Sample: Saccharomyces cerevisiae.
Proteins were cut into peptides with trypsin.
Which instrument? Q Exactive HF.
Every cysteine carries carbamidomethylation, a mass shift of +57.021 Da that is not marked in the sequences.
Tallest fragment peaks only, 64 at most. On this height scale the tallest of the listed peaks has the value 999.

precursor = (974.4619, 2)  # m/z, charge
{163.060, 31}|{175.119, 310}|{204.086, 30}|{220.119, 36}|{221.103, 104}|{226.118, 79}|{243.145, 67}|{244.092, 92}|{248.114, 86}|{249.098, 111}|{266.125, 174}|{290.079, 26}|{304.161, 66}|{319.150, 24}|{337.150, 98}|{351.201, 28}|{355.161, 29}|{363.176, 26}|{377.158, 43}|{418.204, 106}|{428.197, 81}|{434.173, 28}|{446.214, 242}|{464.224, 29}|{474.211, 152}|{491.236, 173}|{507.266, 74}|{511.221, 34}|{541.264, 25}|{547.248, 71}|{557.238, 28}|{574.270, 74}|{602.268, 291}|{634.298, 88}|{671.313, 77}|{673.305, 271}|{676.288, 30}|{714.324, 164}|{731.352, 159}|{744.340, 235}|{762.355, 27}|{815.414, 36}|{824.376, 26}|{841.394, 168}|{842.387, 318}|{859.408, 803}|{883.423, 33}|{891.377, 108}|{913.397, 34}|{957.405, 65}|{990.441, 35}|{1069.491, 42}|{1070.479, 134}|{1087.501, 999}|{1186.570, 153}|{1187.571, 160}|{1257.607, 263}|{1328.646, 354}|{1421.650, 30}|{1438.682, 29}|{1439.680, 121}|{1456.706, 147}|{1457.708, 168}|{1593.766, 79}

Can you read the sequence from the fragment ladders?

For the precursor at m/z 974.4619 in charge state 2+, the neutral mass is 1946.909 Da.

y ladder as read from the C-terminus, with water plus a proton (19.018) as the base:
y1 175.119: +156.101 = R
y2 304.161: +129.042 = E
y3 418.204: +114.043 = N
y4 547.248: +129.044 = E
y5 676.288: +129.040 = E
y7 891.377: +215.089 = tentatively N + T, or Q + S, order unknown
y8 990.441: +99.064 = V
y9 1087.501: +97.060 = P
y10 1186.570: +99.069 = V
y11 1257.607: +71.037 = A
y12 1328.646: +71.039 = A
y13 1456.706: +128.060 = Q
y14 1593.766: +137.060 = H
Whole peptide (MH+) minus the last y ion: 354.15 = an unassigned stretch

The b ions, taken from the N-terminus, build up from a proton (1.007):
b? 355.161: +354.154 = an unassigned stretch
b? 762.355: +407.194 = an unassigned stretch

Combined: [gap 354.154]HQAAVPV[gap 215.089]EENER. These steps give only the mass of each gap.

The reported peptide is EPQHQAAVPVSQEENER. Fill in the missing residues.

EPQ accounts for the 354.154 gap (calc. 354.154).
SQ accounts for the 215.089 gap (calc. 215.091).
Whole peptide: calculated 1946.908 Da, measured 1946.909.

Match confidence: 99%
Annotation: y9 1087.50, y12 1328.65, y1 175.12, b5-H2O 602.27, b6-H2O 673.31, y11 1257.61, b7-H2O 744.34, internal-QH 266.13, internal-PQHQ 491.24, y13 isotope 1457.71, y10 isotope 1187.57, y10 1186.57, b4-H2O 474.21, y13 1456.71, y9-NH3 1070.48, y13-NH3 1439.68, y7 891.38, y3 418.20, b3-H2O 337.15, internal-EN 244.09, y14 1593.77, internal-PQ 226.12, y4 547.25, y2 304.16, y9-H2O 1069.49, y8 990.44, y5 676.29, b3 355.16, y13-H2O 1438.68, b7 762.36, internal-PQH 363.18, internal-PVSQE 541.26